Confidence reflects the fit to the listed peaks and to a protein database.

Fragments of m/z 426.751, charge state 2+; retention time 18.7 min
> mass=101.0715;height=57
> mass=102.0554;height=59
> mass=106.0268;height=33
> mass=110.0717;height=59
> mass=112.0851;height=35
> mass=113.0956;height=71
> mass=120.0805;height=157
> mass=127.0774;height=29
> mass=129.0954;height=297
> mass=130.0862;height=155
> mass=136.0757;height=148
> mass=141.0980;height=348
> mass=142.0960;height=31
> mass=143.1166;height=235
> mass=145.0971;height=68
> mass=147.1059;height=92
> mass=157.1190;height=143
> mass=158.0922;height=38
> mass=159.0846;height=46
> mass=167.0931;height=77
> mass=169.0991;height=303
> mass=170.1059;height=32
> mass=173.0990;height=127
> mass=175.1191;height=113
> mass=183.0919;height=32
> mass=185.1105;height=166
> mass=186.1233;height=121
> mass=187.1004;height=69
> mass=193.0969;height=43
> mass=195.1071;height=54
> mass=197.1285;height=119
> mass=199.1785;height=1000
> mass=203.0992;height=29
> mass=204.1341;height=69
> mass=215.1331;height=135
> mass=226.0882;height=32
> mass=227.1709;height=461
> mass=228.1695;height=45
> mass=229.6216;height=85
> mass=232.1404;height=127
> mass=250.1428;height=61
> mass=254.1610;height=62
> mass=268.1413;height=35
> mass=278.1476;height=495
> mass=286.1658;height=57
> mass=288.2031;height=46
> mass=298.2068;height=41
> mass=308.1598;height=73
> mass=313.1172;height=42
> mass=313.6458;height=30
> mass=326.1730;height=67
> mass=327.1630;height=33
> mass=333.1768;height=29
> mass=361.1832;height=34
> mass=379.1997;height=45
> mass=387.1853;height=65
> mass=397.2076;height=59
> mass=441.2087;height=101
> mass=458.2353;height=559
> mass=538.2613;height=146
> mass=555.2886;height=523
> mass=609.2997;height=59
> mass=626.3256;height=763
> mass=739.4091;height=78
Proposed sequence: IIAPPE(cam)R, 0.75; or none of these, 0.25
Measured neutral mass: 851.487 Da
Identified fragments: 175.1191 [y1] | 361.1832 [y2] | 458.2353 [y3] | 555.2886 [y4] | 278.1476 [y4^2] | 626.3256 [y5] | 739.4091 [y6] | 158.0922 [y1-NH3] | 441.2087 [y3-NH3] | 538.2613 [y4-NH3] | 609.2997 [y5-NH3] | 199.1785 [a2] | 169.0991 [int. AP]

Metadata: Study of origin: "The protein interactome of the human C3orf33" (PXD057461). The sample under study is from Homo sapiens. Recorded for this sample: strain: U2OS; material: cells; genotype: stable expression of 3xFlag-tagged C3orf33; treatment: anti-Flag affinity purification; medium: DMEM high glucose with 10% FBS; extract: anti-Flag bead eluate (3xFlag peptide competition). Cleavage enzyme: trypsin. Run on Q Exactive.